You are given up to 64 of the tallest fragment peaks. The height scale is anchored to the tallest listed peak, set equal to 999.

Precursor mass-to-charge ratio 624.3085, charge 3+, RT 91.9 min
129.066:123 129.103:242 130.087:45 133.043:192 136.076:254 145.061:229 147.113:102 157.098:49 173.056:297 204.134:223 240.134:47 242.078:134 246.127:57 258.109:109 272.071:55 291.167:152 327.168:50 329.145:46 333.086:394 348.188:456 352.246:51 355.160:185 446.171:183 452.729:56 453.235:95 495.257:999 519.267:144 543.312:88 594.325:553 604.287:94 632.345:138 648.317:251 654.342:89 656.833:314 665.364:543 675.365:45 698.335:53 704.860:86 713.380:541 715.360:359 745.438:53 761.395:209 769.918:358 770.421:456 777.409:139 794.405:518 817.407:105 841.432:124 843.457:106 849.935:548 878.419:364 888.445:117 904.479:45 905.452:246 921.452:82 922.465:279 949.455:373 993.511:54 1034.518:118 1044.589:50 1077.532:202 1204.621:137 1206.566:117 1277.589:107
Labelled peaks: 147.11 -> y1 +K; 204.13 -> y2 +G; 291.17 -> y3 +S; 348.19 -> y4 +G; 495.26 -> y5 +F; 594.33 -> y6 +V; 665.36 -> y7 +A; 794.41 -> y8 +E; 922.47 -> y9 +Q; 993.51 -> y10 +A; 656.83 -> y12 2+ +RY; 713.38 -> y13 2+ +I; 769.92 -> y14 2+ +L; 849.94 -> y15 2+ +C[Carbamidomethyl]; 173.06 -> b1 +[Carbamyl]-E; 333.09 -> b2 +C[Carbamidomethyl]; 446.17 -> b3 +L; 715.36 -> b5 +IR; 878.42 -> b6 +Y; 949.46 -> b7 +A; 1206.57 -> b9 +QE; 1277.59 -> b10 +A; 129.10 -> y1-H2O; 130.09 -> y1-NH3; 452.73 -> y9-H2O 2+; 648.32 -> y12-NH3 2+; 704.86 -> y13-NH3 2+; 841.43 -> y15-NH3 2+; 698.34 -> b5-NH3; 145.06 -> a1; 258.11 -> internal-QE; 329.15 -> internal-AQE; 519.27 -> internal-RYAQ; 133.04 -> imm C(cam); 136.08 -> imm Y; 770.42 -> y14 2+ 13C
Candidate peptides:
1) [Carbamyl]-EC[Carbamidomethyl]LIRYAQEAVFGSGK (99%)
Modifications: carbamylation on the N-terminus and carbamidomethylation on C2
Molecular formula: C81H127N23O26S
Error: -0.4 ppm
Matched intensity: 78%
Neutral mass: 1869.904 Da

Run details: Organism of origin: Homo sapiens. For digestion, trypsin was used. The experiment used HCD for fragmentation.